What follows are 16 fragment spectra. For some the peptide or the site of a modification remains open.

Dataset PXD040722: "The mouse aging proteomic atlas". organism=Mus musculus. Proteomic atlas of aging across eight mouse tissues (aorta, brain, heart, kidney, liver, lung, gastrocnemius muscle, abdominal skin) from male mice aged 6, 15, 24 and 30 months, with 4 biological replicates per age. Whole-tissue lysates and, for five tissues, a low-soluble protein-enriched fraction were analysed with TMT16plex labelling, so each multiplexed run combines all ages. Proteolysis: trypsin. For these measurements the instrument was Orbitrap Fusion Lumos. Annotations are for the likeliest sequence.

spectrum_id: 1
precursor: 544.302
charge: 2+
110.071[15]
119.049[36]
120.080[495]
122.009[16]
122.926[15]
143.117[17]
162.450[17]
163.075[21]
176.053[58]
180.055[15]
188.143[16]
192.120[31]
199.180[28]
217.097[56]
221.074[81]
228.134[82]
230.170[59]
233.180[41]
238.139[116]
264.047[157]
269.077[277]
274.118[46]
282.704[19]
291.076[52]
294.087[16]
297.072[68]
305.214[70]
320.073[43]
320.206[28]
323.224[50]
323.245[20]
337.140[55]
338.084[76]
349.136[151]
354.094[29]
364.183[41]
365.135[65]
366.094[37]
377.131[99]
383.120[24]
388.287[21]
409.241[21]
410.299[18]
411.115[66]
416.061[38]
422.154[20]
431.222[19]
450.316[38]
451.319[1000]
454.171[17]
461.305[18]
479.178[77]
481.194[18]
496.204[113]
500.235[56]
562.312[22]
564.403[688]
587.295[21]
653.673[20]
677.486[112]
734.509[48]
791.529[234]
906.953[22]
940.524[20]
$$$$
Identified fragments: 451.319 (y1); 564.403 (y2); 120.080 (imm F); 269.077 (a2); 791.529 (y5); 264.047 (internal-C[+45.9877]GG); 677.486 (y3); 377.131 (internal-C[+45.9877]GGL); 228.134 (internal-GGL); 305.214 (tag ion); 297.072 (b2); 411.115 (b4); 734.509 (y4); 354.094 (b3); 383.120 (a4); 940.524 (y6)
Suggested sequence: FC[+45.9877]GGLIK[+304.2071] 90%

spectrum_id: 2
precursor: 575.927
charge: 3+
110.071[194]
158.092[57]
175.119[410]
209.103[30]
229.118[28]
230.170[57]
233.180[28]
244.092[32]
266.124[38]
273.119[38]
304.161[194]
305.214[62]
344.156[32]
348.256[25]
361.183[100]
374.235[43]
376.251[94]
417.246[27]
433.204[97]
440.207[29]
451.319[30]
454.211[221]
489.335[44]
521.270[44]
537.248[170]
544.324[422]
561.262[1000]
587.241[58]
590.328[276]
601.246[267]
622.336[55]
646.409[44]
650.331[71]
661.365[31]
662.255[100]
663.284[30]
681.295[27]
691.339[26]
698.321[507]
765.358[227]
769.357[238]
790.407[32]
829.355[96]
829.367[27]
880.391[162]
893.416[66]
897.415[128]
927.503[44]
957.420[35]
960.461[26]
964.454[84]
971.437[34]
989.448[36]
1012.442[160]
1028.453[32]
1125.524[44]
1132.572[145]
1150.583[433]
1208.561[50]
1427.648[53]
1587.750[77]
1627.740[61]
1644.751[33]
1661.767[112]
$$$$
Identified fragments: 561.262 (y4); 698.321 (y5); 175.119 (y1); 601.246 (b2); 769.357 (y6); 765.358 (b4-CH4SO); 454.211 (b1); 304.161 (y2); 110.071 (imm H); 537.248 (b2-CH4SO); 880.391 (y7-NH3); 1012.442 (y8); 897.415 (y7); 433.204 (y3); 829.355 (b4); 964.454 (b6-CH4SO); 650.331 (b3-CH4SO); 893.416 (b5-CH4SO); 305.214 (tag ion); 158.092 (y1-NH3); 1208.561 (y10-CH4SO); 1125.524 (y9); 266.124 (internal-HQ); 957.420 (b5); 244.092 (internal-DQ); 1028.453 (b6); 209.103 (internal-AH); 440.207 (y7-H2O^2); 229.118 (internal-ID); 681.295 (y5-NH3)
Suggested sequence: [+304.2071]-C[+45.9877]M[+15.9949]IDQAHQEER 90%

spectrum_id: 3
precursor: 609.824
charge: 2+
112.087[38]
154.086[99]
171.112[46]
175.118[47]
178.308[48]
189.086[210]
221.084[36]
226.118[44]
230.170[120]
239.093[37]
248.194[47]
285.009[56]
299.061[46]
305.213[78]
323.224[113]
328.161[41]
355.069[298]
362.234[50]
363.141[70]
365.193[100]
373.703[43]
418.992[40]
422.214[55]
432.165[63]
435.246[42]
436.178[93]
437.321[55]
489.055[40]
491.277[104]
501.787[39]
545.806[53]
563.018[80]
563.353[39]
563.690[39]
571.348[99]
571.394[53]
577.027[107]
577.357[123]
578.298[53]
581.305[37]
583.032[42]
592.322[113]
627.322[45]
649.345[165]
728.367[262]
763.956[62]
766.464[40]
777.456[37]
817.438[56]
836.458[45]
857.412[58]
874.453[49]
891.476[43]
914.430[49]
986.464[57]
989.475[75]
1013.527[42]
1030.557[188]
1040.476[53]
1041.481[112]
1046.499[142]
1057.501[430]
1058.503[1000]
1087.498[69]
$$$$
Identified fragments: 728.367 (y7); 649.345 (b4); 592.322 (b3); 491.277 (b2); 305.213 (tag ion); 857.412 (y8); 362.234 (b1); 874.453 (b6); 175.118 (y1); 627.322 (y6); 328.161 (y3-NH3); 112.087 (imm R-NH3)
Suggested sequence: (+304.21)-GETGPQGP(+15.99)R 75%

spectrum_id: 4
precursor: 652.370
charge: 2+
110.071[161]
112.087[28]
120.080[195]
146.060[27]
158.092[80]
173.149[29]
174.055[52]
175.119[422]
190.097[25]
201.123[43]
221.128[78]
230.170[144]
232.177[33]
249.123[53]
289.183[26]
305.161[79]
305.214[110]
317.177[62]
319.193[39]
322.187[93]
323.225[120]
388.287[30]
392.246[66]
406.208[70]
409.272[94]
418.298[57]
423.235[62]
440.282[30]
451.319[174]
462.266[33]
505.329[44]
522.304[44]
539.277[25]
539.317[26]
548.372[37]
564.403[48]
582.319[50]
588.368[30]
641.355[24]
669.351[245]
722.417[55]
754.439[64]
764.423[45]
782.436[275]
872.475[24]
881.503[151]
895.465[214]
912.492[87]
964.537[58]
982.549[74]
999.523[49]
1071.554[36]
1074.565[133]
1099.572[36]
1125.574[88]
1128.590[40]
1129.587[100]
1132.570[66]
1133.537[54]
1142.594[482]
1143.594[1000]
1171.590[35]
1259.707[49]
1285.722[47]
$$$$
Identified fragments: 175.119 (y1); 782.436 (b4); 669.351 (b3); 895.465 (y7-NH3); 120.080 (imm F); 881.503 (b5); 305.214 (tag ion); 322.187 (y2); 912.492 (y7); 158.092 (y1-NH3); 305.161 (y2-NH3); 982.549 (b6); 406.208 (y3-NH3); 392.246 (b1); 754.439 (a4); 423.235 (y3); 964.537 (b6-H2O); 722.417 (y6); 582.319 (b2); 764.423 (b4-H2O); 522.304 (y4); 112.087 (imm R-NH3); 641.355 (a3)
Suggested sequence: (+304.21)-SW(+3.99)SLVTFR 90%
Backbone bonds with an ion: 7 of 7
Order not shown by the fragments: none

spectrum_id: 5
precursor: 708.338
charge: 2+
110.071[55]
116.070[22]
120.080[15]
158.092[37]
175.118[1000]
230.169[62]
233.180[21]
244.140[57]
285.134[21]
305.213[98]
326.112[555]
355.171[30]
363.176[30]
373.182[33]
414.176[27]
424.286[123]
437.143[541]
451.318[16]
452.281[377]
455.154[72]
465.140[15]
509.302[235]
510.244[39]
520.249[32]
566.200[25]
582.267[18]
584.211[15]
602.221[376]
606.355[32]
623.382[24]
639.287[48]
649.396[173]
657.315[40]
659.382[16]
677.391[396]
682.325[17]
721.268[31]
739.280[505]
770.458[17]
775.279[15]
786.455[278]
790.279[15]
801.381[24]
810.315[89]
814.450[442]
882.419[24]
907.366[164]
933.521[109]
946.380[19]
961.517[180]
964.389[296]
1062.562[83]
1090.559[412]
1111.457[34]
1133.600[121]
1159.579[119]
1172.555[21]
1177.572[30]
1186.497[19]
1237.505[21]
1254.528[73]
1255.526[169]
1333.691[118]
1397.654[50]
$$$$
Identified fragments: 175.118 (y1); 326.112 (y2); 437.143 (y3-H2O); 739.280 (y5); 814.450 (b5); 1090.559 (b7); 677.391 (b4); 452.281 (b1); 602.221 (y4); 964.389 (y8); 786.455 (a5); 509.302 (b2); 961.517 (b6); 649.396 (a4); 907.366 (y7); 424.286 (a1); 933.521 (a6); 305.213 (tag ion); 810.315 (y6); 1062.562 (a7); 455.154 (y3); 110.071 (imm H); 158.092 (y1-NH3); 606.355 (b3); 721.268 (y5-H2O); 363.176 (internal-GPAH); 414.176 (internal-HFE); 285.134 (internal-HF); 946.380 (y8-H2O); 582.267 (internal-PAHFE); 659.382 (b4-H2O); 120.080 (imm F); 584.211 (y4-H2O)
Suggested sequence: [+304.2071]-FGPAHFEC[+47.9847]R 40%

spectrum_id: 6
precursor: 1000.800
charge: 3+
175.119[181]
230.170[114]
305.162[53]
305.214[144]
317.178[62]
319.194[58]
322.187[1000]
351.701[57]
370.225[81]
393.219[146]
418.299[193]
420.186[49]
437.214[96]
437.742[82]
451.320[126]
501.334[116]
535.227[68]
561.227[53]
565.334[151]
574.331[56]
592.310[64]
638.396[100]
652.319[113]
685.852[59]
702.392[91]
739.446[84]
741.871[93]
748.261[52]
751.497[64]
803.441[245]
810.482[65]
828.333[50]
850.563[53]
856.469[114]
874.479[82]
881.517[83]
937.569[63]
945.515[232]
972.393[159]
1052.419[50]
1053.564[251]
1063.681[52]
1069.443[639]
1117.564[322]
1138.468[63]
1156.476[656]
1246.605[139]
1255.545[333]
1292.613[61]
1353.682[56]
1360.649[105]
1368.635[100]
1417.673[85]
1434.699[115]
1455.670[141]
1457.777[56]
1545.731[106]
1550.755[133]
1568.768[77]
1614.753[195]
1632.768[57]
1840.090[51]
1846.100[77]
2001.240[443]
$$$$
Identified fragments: 322.187 (y2); 1156.476 (y10); 1069.443 (y9); 1255.545 (y11); 1117.564 (b8); 1053.564 (b8-CH4SO); 803.441 (b4); 945.515 (b6); 1614.753 (b14-H2O); 418.299 (b1); 175.119 (y1); 972.393 (y8); 565.334 (b2); 393.219 (b4-H2O^2); 305.214 (tag ion); 1455.670 (y13); 1246.605 (b9); 501.334 (b2-CH4SO); 856.469 (b5-H2O); 652.319 (b10^2); 1545.731 (b13); 1360.649 (b11); 638.396 (b3-CH4SO); 1368.635 (y12); 437.214 (y3); 702.392 (b3); 1417.673 (b12); 739.446 (b4-CH4SO); 881.517 (b6-CH4SO); 874.479 (b5); 437.742 (b5^2); 1568.768 (b14-CH4SO); 535.227 (y9^2); 810.482 (b5-CH4SO); 1138.468 (y10-H2O); 351.701 (b3^2); 1632.768 (b14); 305.162 (y2-NH3); 828.333 (y6); 1052.419 (y9-NH3); 420.186 (y3-NH3)
Suggested sequence: [+304.2071]-LM[+15.9949]HTAAGDEGGGQSLVSPGSC[+45.9877]LEDFR 90%

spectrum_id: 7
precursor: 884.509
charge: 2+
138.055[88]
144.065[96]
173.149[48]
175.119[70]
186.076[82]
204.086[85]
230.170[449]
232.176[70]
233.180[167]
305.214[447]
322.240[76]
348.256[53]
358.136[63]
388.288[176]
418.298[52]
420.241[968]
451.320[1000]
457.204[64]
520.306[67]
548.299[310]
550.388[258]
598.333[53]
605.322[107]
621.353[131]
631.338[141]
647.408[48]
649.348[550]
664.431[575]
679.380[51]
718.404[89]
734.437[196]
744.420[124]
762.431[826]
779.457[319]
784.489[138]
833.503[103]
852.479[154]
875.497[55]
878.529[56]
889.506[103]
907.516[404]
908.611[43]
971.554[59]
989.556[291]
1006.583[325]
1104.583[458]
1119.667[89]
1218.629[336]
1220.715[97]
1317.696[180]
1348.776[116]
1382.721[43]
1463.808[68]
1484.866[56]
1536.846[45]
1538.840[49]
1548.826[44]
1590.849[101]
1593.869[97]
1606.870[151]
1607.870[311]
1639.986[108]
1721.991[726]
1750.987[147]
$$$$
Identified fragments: 451.320 (y1); 420.241 (b1); 762.431 (b4); 664.431 (y3); 649.348 (b3); 1104.583 (b7); 305.214 (tag ion); 907.516 (y5); 1218.629 (b8); 1006.583 (y6); 779.457 (y4); 548.299 (b2); 989.556 (b6); 550.388 (y2); 734.437 (a4); 1317.696 (b9); 631.338 (b3-H2O); 621.353 (a3); 744.420 (b4-H2O); 1348.776 (y9); 889.506 (y5-H2O); 1220.715 (y8); 1119.667 (y7); 520.306 (a2); 457.204 (internal-VQDN); 358.136 (internal-QDN); 971.554 (b6-H2O); 875.497 (parent-H2O^2); 647.408 (y3-NH3)
Suggested sequence: (+304.21)-N(+0.98)QTLVQDNVK(+304.21) 99%
Backbone bonds with an ion: 9 of 9
Order not shown by the fragments: none

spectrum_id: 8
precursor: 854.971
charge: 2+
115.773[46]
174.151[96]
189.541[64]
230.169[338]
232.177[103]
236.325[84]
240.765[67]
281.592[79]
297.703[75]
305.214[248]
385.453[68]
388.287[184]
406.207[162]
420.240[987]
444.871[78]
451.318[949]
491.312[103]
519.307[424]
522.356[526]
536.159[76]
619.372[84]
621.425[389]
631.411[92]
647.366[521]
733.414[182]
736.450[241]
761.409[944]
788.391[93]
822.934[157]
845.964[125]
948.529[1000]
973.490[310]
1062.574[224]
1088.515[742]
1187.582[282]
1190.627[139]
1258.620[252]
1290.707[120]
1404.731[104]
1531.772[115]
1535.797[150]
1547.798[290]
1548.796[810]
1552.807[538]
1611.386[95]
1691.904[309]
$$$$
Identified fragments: 948.529 (y6); 420.240 (b1); 451.318 (y1); 761.409 (b4); 1088.515 (b7); 522.356 (y2); 647.366 (b3); 519.307 (b2); 621.425 (y3); 973.490 (b6); 1187.582 (b8); 1258.620 (b9); 305.214 (tag ion); 736.450 (y4); 1062.574 (y7); 733.414 (a4); 1190.627 (y8); 845.964 (parent-H2O^2); 491.312 (a2); 619.372 (a3)
Suggested sequence: (+304.21)-DVQNPDDVAK(+304.21) 99%
Backbone bonds with an ion: 8 of 9
Order not shown by the fragments: P5-D6

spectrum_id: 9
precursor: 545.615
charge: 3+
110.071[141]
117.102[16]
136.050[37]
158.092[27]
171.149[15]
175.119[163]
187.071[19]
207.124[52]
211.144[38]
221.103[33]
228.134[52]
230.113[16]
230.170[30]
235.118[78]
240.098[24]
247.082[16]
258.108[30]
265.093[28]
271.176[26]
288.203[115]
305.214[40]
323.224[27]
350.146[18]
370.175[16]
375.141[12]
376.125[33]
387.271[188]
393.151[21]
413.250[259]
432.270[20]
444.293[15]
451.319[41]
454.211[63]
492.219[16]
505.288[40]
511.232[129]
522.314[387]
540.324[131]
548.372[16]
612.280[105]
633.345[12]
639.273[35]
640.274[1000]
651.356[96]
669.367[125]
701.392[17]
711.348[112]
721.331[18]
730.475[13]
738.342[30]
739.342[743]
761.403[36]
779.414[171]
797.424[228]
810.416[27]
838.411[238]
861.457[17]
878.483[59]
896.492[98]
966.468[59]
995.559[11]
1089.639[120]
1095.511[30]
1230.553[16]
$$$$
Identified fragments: 640.274 (b3); 739.342 (b4); 522.314 (y4-H2O); 838.411 (b5); 797.424 (y6); 387.271 (y3); 779.414 (y6-H2O); 175.119 (y1); 110.071 (imm H); 540.324 (y4); 511.232 (b2); 669.367 (y5); 288.203 (y2); 711.348 (a4); 612.280 (a3); 896.492 (y7); 651.356 (y5-H2O); 454.211 (b1); 966.468 (b6); 878.483 (y7-H2O); 228.134 (internal-VQ); 305.214 (tag ion); 258.108 (internal-QE); 1095.511 (b7); 158.092 (y1-NH3); 810.416 (a5); 271.176 (y2-NH3); 240.098 (internal-QE-H2O); 187.071 (internal-GE); 721.331 (b4-H2O); 230.113 (internal-QE-CO); 1230.553 (b8-H2O); 995.559 (y8)
Suggested sequence: [+304.2071]-C[+45.9877]GEVVQEH[+15.9949]VIR 40%

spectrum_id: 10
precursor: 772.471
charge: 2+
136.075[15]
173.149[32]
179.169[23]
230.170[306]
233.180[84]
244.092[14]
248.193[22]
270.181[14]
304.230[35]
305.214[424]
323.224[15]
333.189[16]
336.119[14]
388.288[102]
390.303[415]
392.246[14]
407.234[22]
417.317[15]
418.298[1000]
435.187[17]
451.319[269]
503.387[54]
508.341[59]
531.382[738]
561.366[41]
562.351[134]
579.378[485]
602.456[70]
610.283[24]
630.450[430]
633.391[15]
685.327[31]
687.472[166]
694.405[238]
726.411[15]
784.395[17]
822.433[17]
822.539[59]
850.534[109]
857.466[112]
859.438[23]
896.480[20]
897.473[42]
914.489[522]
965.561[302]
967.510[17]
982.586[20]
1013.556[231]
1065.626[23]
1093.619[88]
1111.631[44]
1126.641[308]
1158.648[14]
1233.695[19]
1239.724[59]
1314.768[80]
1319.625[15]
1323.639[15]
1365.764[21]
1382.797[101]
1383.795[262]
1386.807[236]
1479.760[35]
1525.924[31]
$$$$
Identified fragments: 418.298 (b1); 531.382 (b2); 914.489 (y5); 579.378 (y2); 630.450 (b3); 305.214 (tag ion); 390.303 (a1); 1126.641 (y7); 965.561 (b6); 451.319 (y1); 694.405 (y3); 1013.556 (y6); 687.472 (b4); 562.351 (y2-NH3); 857.466 (y4); 850.534 (b5); 1093.619 (b7); 602.456 (a3); 822.539 (a5); 503.387 (a2); 561.366 (y2-H2O); 1065.626 (a7); 896.480 (y5-H2O); 435.187 (internal-VGYD); 136.075 (imm Y); 244.092 (internal-DQ); 270.181 (internal-LVG); 336.119 (internal-GYD)
Suggested sequence: (+304.21)-ILVGYDQK(+304.21) 99%
Backbone bonds with an ion: 7 of 7
Order not shown by the fragments: none

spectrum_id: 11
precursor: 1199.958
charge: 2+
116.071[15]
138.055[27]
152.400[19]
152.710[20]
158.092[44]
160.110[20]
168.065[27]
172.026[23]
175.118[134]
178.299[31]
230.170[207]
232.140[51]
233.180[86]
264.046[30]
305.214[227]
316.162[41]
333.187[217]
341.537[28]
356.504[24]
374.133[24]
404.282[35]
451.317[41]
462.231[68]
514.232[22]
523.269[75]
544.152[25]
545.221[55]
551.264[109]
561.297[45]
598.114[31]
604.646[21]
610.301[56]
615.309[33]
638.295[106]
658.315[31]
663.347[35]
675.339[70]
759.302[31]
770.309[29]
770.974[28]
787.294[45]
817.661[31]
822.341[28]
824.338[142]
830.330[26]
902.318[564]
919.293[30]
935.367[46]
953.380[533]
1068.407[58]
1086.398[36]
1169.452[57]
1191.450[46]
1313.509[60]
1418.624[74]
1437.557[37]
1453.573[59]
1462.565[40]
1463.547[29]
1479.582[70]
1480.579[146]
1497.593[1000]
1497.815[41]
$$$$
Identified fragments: 1497.593 (y14); 902.318 (b5); 953.380 (y8); 305.214 (tag ion); 333.187 (y3); 824.338 (y7); 175.118 (y1); 551.264 (b2); 638.295 (b3); 523.269 (a2); 675.339 (y6); 1479.582 (y14-H2O); 462.231 (y4); 1313.509 (y12); 1068.407 (y9); 1169.452 (y10); 610.301 (a3); 545.221 (internal-PSGSTD); 232.140 (y2); 935.367 (y8-H2O); 1191.450 (parent-NH3^2); 561.297 (y5); 787.294 (b4); 158.092 (y1-NH3); 316.162 (y3-NH3); 1086.398 (b7); 658.315 (y6-NH3); 759.302 (a4); 264.046 (internal-C[+45.9877]N)
Suggested sequence: [+304.2071]-PC[+45.9877]SC[+45.9877]DPSGSTDEC[+45.9877]NVETGR 90%

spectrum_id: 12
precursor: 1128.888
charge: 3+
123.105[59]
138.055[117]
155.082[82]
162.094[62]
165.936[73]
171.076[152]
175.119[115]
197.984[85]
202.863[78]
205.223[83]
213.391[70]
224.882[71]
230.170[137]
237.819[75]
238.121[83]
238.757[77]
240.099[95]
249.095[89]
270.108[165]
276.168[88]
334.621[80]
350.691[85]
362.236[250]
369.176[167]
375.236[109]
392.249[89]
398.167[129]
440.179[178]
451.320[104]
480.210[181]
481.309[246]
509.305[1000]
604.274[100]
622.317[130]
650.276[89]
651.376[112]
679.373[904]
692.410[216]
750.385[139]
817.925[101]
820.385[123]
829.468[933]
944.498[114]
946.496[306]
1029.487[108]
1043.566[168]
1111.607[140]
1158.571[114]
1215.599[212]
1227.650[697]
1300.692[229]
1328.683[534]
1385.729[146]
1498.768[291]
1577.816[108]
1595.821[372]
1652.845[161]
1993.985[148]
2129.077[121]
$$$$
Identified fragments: 509.305 (b2); 829.468 (y7); 679.373 (b4); 1227.650 (y11); 1328.683 (b11); 1595.821 (y15); 946.496 (b7); 362.236 (b1); 481.309 (a2); 1300.692 (a11); 692.410 (y6); 1215.599 (b10); 480.210 (internal-PP(+15.99)GPD); 440.179 (internal-P(+15.99)GPDG); 369.176 (internal-PP(+15.99)GT); 270.108 (internal-GPD); 1652.845 (y16); 171.076 (internal-P(+15.99)G); 1385.729 (y13); 175.119 (y1); 944.498 (y8); 1158.571 (b9); 651.376 (a4); 375.236 (y3); 1577.816 (y15-H2O); 817.925 (y16-H2O^2); 276.168 (y2); 155.082 (internal-GP)
Suggested sequence: (+304.21)-GFP(+15.99)GPP(+15.99)GPDGLP(+15.99)GSM(+15.99)GPP(+15.99)GTPSVDHGFLVTR 70%

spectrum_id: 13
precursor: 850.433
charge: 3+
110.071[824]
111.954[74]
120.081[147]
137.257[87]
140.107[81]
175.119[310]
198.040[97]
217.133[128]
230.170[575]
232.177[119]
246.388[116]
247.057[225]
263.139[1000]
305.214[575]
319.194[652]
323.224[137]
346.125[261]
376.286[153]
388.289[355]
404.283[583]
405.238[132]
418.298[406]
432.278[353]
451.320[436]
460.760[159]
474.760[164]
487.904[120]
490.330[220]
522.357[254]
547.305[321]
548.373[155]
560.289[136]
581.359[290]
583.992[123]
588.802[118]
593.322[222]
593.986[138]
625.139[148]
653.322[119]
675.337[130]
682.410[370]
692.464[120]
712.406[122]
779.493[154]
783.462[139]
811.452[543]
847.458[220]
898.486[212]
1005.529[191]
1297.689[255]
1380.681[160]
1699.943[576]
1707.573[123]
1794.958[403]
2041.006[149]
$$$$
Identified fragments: 263.139 (y2); 110.071 (imm H); 305.214 (tag ion); 811.452 (b4); 418.298 (b1); 1794.958 (b11); 682.410 (b3); 581.359 (b2); 346.125 (internal-PC[+45.9877]V); 1005.529 (b6); 474.760 (b5^2); 2041.006 (b13); 120.081 (imm F); 560.289 (b7^2); 653.322 (b9^2); 588.802 (b8^2)
Suggested sequence: [+304.2071]-LYTEHGNGEGK[+304.2071]PC[+45.9877]VFPF 90%

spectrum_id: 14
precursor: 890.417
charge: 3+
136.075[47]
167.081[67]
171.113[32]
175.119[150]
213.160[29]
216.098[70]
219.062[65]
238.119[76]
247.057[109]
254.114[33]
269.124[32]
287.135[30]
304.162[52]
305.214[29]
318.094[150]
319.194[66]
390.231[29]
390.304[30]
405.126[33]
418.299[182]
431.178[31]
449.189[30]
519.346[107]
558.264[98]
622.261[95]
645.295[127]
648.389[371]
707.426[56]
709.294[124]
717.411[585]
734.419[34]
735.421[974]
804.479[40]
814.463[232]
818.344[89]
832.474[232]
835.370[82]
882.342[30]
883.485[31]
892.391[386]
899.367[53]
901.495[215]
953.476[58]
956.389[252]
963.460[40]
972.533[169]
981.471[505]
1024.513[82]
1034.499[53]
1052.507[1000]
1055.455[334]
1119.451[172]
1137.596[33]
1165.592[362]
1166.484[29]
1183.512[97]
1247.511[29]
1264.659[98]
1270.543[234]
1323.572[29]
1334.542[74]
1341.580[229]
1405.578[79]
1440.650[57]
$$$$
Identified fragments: 1052.507 (b7); 735.421 (b4); 717.411 (b4-H2O); 981.471 (b6); 892.391 (y8-CH4SO); 648.389 (b3); 1165.592 (b8); 1055.455 (y9-CH4SO); 956.389 (y8); 1270.543 (y11-CH4SO); 832.474 (b5); 814.463 (b5-H2O); 1341.580 (y12-CH4SO); 418.299 (b1); 1119.451 (y9); 318.094 (internal-PC[+45.9877]A); 175.119 (y1); 645.295 (y6-CH4SO); 709.294 (y6); 247.057 (internal-PC[+45.9877]); 519.346 (b2); 1264.659 (b9); 558.264 (y5-CH4SO); 1183.512 (y10-CH4SO); 622.261 (y5); 1024.513 (a7); 835.370 (y7-CH4SO); 1405.578 (y12); 1334.542 (y11); 216.098 (internal-SQ); 219.062 (internal-PC[+45.9877]-CO); 953.476 (a6); 1440.650 (y13-CH4SO); 707.426 (a4); 899.367 (y7); 1034.499 (b7-H2O); 304.162 (y2); 136.075 (imm Y); 963.460 (b6-H2O); 804.479 (a5); 1137.596 (a8); 405.126 (internal-SPC[+45.9877]A); 171.113 (internal-VA); 431.178 (internal-PC[+45.9877]AL); 287.135 (y2-NH3); 882.342 (y7-NH3); 390.304 (a1); 213.160 (internal-LV); 305.214 (tag ion); 1247.511 (y10)
Suggested sequence: [+304.2071]-LTESPC[+45.9877]ALVASQYGW[+3.9949]SGNM[+15.9949]ER 40%

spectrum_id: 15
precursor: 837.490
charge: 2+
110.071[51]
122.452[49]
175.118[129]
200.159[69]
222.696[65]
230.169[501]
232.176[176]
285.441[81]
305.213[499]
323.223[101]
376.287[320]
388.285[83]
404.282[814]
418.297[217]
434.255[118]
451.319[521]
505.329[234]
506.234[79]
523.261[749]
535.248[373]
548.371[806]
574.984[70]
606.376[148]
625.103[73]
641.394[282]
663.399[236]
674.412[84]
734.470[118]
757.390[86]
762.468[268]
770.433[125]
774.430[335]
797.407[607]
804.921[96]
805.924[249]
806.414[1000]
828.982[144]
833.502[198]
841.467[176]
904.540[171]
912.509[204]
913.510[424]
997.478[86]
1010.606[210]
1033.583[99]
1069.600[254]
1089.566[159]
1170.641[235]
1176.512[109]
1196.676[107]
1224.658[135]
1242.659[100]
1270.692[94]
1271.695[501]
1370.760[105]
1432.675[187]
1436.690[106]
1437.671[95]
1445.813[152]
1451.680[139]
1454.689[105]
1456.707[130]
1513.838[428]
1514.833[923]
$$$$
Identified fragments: 404.282 (b1); 451.319 (y1); 305.213 (tag ion); 376.287 (a1); 641.394 (y2); 762.468 (b5); 663.399 (b4); 505.329 (b2); 912.509 (y5); 833.502 (b6); 841.467 (y4); 904.540 (b7); 606.376 (b3); 828.982 (parent-NH3^2); 770.433 (y3); 734.470 (a5); 1033.583 (b8); 1270.692 (y9)
Suggested sequence: (+304.21)-VTTGVAAEW(+3.99)K(+304.21) 90%
Backbone bonds with an ion: 9 of 9
Order not shown by the fragments: none

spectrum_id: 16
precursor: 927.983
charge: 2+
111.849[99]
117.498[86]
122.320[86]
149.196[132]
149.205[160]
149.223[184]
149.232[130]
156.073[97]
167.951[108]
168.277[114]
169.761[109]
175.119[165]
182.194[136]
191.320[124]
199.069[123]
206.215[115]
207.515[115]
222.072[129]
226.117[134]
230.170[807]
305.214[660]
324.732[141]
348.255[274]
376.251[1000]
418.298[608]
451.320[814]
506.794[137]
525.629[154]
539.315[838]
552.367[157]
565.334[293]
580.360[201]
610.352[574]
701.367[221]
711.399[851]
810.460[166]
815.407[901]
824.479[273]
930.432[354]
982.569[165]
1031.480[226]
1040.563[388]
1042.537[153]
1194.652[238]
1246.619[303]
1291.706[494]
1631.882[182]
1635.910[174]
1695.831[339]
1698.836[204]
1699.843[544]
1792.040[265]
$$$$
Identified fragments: 376.251 (b1); 815.407 (y4); 711.399 (b4); 539.315 (b2); 451.320 (y1); 305.214 (tag ion); 610.352 (b3); 1040.563 (b7); 930.432 (y5); 348.255 (a1); 824.479 (b5); 1031.480 (y6); 701.367 (y3); 552.367 (y2)
Suggested sequence: [+304.2071]-AYATITN[+0.9840]NC[+45.9877]TK[+304.2071] 90%